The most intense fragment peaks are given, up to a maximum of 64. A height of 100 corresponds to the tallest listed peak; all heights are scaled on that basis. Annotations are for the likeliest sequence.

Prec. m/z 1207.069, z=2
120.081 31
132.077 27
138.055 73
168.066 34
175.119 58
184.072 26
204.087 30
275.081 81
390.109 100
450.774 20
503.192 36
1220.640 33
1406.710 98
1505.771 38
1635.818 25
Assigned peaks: {"175.12": "y1 +R", "1220.64": "y10", "1406.71": "y12 +GE", "1505.77": "y13 +V", "275.08": "b2 +NC[Carbamidomethyl]", "390.11": "b3 +D", "503.19": "b4 +L", "120.08": "immonium F"}
Proposed sequence: NC[Carbamidomethyl]DLFEEVGEYD[Dehydrated]FQNALIVR [35%]

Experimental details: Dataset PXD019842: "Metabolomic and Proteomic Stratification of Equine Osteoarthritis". Biological source: Equus caballus. Conditions of this sample: material: synovial fluid; extract: native (no depletion). The protease used was trypsin. Data were collected on Q Exactive.